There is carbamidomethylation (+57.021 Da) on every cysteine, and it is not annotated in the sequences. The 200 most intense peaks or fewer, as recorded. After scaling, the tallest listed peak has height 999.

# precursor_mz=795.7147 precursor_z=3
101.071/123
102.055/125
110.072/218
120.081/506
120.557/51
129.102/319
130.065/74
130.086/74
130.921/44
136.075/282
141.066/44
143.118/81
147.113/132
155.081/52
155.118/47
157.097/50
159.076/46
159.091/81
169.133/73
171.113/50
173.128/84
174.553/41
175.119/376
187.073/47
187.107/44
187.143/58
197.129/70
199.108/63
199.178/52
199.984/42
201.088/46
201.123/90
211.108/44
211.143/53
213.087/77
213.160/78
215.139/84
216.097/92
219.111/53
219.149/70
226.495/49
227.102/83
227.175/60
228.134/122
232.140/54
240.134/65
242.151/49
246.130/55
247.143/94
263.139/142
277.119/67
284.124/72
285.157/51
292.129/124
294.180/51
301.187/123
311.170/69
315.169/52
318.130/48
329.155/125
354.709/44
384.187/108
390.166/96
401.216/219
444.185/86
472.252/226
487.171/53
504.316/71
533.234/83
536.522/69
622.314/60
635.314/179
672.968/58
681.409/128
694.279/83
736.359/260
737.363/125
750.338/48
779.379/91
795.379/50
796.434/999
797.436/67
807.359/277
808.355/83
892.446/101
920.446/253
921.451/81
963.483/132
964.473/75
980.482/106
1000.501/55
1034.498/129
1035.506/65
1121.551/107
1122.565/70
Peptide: RGN(deam)DYSLLNTESANLTYAPER - very likely, 95%
Monoisotopic mass: 2384.1244 Da
Precursor mass error: -0.9 ppm
Intensity explained: 34%
Bond coverage: 13 of 20
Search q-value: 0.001
Source protein: Argininosuccinate synthase (argG, Q7WKW7)
Protein positions: 366-386
Organism: Bordetella bronchiseptica
Observed mass: 2384.122 Da
Order not fixed by the main ion series: R1-N3, Y5-S6, T10-E11, S12-A13, N14-L15, P19-E20
Fragment ions: 102.06 E immonium, 136.08 Y immonium, 175.12 y1, 318.13 int. TES, 329.16 b3, 384.19 y3-NH3, 401.22 y3, 444.19 b4, 472.25 y4, 635.31 y5, 694.28 b6, 736.36 y6, 737.36 y6 isotope, 807.36 b7, 808.36 b7 isotope, 892.45 a8, 920.45 b8, 921.45 b8 isotope, 963.48 y8, 1034.50 b9, 1035.51 b9 isotope, 1121.55 y10

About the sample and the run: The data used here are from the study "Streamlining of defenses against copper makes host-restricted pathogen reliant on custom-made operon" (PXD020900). Material from Bordetella bronchiseptica was analysed. Conditions of this sample: material: cells; medium: Stainer-Scholte medium. The proteins were cleaved with trypsin. For these measurements the instrument was Q Exactive.